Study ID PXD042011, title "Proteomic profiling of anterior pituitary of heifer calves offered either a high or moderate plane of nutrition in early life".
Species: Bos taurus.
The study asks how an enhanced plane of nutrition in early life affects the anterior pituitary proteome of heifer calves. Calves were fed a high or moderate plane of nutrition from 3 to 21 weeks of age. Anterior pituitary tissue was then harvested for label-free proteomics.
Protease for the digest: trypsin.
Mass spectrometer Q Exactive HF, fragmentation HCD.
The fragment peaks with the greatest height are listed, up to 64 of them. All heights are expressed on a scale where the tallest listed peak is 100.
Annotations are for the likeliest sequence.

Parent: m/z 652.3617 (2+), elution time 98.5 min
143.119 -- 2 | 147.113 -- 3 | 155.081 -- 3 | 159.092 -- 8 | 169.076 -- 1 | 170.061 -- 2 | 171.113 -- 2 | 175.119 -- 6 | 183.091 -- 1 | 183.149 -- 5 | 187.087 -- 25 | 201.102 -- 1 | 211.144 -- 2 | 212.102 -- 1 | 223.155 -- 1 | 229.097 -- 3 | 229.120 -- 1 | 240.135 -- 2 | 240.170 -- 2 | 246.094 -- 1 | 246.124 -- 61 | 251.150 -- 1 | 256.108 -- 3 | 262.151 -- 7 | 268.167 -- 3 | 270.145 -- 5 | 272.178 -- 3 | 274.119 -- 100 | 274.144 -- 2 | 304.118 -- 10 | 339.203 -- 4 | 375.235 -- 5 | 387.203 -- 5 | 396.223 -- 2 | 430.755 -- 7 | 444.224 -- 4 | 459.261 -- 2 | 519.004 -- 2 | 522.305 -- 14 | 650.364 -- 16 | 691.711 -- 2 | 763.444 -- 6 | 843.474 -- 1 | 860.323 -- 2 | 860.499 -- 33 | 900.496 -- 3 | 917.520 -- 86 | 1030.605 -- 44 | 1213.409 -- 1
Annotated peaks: y1 +R at 175.119, y2 +S at 262.151, y3 +L at 375.235, y4 +F at 522.305, y5 +Q at 650.364, y6 +L at 763.444, y7 +P at 860.499, y7(2+) at 430.755, y8 +G at 917.520, y8(2+) at 459.261, y9 +L at 1030.605, b2 +SW at 274.119, b3 +L at 387.203, b4 +G at 444.224, y7-NH3 at 843.474, y8-NH3 at 900.496, b2-H2O at 256.108, a2 at 246.124, internal-LG-CO at 143.119, internal-GP at 155.081, internal-LG at 171.113, internal-PL-CO at 183.149, internal-PL at 211.144, internal-LGP at 268.167, internal-PLQ at 339.203, internal-GPLQ at 396.223, imm(W) at 159.092
Leading candidate: SWLGPLQFLSR [very high, 99%]
Modifications: none
Molecular formula: C62H94N16O15
Precursor error: +0.3 ppm
Share of listed intensity explained: 85%